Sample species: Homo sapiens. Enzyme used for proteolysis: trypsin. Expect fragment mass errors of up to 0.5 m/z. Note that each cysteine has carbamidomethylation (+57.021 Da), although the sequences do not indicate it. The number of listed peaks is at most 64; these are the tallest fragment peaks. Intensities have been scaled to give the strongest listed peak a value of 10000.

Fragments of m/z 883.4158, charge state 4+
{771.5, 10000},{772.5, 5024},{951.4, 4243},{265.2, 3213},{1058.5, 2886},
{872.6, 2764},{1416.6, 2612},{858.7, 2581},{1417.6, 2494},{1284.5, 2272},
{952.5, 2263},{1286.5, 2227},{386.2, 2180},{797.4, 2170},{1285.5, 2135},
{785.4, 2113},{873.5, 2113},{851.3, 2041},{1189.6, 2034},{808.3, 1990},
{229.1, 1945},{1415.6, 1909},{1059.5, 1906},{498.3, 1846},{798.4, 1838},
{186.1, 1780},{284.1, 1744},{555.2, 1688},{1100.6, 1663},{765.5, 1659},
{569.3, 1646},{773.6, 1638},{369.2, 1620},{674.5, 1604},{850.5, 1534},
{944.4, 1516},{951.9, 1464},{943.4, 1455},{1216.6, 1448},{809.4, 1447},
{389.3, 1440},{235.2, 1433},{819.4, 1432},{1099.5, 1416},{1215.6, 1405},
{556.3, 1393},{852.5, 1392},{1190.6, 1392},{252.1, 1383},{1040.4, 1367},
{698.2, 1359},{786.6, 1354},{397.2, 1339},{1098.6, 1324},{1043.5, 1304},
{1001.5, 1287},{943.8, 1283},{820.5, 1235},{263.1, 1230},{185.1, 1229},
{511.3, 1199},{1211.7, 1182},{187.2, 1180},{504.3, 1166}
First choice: NHEEEMKEFSNQVVGQVNVE(me)MDATPGIDLTR
Probability: 25%
Also possible: something else (confidence 75%)
Measured neutral mass: 3529.634 Da
Peak labels: b2-NH3 (235.2); b2 (252.1); y3 (389.3); y4 (504.3); y6 (674.5); y7 (771.5); y7 13C (772.5); b14++ (851.3); y8 (872.6); y9 (943.4); b16++ (944.4); y10 (1058.5); y10 13C (1059.5); y11 (1189.6); y11 13C (1190.6)